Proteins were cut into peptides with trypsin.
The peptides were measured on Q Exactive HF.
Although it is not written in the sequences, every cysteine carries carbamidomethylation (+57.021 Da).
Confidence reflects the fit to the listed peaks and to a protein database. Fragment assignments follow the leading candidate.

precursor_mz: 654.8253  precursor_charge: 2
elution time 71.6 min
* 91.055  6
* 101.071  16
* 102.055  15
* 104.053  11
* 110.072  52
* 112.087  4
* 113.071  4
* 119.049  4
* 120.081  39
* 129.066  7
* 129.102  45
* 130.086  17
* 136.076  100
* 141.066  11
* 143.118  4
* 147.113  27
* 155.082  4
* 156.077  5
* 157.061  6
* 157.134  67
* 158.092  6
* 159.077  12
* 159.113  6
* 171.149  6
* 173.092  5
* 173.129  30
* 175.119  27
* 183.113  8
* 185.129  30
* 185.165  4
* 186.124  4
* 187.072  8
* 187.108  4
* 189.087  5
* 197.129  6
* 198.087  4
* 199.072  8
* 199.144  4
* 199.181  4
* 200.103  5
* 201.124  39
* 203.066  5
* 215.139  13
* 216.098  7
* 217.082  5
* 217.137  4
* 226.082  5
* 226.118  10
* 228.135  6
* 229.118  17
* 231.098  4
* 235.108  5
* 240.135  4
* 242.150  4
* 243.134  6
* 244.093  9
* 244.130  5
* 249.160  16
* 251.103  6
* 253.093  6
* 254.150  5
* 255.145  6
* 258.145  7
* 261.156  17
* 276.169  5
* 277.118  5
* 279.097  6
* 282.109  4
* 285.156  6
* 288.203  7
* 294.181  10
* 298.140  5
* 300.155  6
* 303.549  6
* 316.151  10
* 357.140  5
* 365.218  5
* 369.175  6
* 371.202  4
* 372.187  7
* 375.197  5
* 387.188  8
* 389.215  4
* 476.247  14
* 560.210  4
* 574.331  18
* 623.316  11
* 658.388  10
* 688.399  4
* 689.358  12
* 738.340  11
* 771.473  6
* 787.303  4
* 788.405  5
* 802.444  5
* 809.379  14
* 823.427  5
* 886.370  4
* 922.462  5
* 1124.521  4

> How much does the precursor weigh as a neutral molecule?
1307.636 Da, the result of (m/z minus 1.00728) times 2.

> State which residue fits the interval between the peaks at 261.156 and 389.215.
Difference 128.059, in line with glutamine (Q) (residue mass 128.059).

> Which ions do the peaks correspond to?
y1 = 147.113, y2 = 261.156, y3 = 389.215, y4 = 476.247, y5 = 623.316, y6 = 738.340, y7 = 809.379, y8 = 922.462, y10 = 1124.521, b2 = 185.129, b4 = 387.188, y1-H2O = 129.102, y1-NH3 = 130.086, y2-NH3 = 244.130, y3-H2O = 371.202, y3-NH3 = 372.187, b3-H2O = 254.150, b4-H2O = 369.175, a2 = 157.134, internal LSD-H2O = 298.140, internal DLA = 300.155, internal LSD = 316.151, Q immonium = 101.071, F immonium = 120.081

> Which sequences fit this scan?
ALSDLADFSQNK (99%)

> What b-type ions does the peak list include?
b2 and b4.